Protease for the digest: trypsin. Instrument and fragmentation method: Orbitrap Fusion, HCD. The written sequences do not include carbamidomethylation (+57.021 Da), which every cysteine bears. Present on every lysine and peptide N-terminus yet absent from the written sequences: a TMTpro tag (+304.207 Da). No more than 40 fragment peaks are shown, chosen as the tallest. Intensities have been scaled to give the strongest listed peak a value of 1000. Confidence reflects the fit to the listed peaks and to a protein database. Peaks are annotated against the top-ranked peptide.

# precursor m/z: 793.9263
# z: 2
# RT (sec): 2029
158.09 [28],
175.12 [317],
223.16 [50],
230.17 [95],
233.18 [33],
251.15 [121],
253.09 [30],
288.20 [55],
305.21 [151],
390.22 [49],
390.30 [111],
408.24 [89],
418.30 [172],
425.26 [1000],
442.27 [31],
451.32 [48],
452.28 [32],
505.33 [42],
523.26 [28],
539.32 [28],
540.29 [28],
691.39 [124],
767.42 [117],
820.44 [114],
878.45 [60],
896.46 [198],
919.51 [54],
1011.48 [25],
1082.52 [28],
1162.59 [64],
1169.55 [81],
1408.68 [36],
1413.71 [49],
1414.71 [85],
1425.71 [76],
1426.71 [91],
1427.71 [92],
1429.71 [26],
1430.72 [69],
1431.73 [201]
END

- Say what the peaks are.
  y1-NH3+ 158.09 | y1+ 175.12 | int. HL-CO 223.16 | int. HL 251.15 | int. DH 253.09 | y2+ 288.20 | intact tag 305.21 | a1+ 390.30 | y3-NH3+ 408.24 | b1+ 418.30 | y3+ 425.26 | b2+ 505.33 | y4-NH3+ 523.26 | y4+ 540.29 | b4+ 691.39 | y6+ 767.42 | b5+ 820.44 | y7-H2O+ 878.45 | y7+ 896.46 | b6+ 919.51 | y8+ 1011.48 | y9+ 1082.52 | b8+ 1162.59 | y10+ 1169.55

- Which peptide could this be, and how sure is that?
  LSADEVQDHLR
Estimated probability: 0.99

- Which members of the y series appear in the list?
  y1, y2, y3, y4, y6, y7, y8, y9 and y10.

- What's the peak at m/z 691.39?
  The peak at m/z 691.39 is b4+: the first 4 residues (LSAD), charge 1+.